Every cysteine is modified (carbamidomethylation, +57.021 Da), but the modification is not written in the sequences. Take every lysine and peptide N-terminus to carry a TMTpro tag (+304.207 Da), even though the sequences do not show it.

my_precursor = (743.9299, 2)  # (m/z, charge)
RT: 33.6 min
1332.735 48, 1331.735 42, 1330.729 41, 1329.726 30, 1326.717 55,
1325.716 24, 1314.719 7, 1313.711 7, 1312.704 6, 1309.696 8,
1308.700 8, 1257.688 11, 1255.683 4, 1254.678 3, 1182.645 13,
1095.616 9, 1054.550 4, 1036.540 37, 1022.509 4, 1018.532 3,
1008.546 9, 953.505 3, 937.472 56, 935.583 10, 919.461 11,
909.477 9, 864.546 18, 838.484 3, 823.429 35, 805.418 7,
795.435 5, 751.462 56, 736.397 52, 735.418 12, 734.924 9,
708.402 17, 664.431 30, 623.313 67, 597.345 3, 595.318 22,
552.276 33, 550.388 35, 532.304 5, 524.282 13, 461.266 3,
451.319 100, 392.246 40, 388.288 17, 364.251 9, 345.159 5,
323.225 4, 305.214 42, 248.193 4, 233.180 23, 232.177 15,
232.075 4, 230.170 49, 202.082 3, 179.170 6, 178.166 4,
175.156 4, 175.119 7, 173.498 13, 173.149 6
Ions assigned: y1 at 451.32, b3 at 623.31, y4 at 751.46, b6 at 937.47, b4 at 736.40, cleaved tag at 305.21, b1 at 392.25, b7 at 1036.54, b5 at 823.43, y2 at 550.39, b2 at 552.28, y3 at 664.43, a3 at 595.32, y5 at 864.55, a4 at 708.40, a2 at 524.28, precursor-17^2 at 735.42, b6-18 at 919.46, y6 at 935.58, a6 at 909.48, a1 at 364.25, a7 at 1008.55, y7 at 1095.62, precursor-18^2 at 734.92, b5-18 at 805.42, int. CAL at 345.16, a5 at 795.44, int. CA at 232.08, int. SN at 202.08, b7-18 at 1018.53
Suggested sequence: SCALSNVK, very high
Modifications: only the fixed ones
Calculated monoisotopic mass: 1485.8470 Da
Matched intensity: 61%
Bond coverage: 7 of 7
Precursor neutral mass: 1485.845 Da
Order not fixed by the main ion series: none

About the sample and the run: This one is from Rattus norvegicus. Sample conditions: material: whole brain. Digestion was done with trypsin. Instrument and fragmentation method: Orbitrap Fusion, HCD.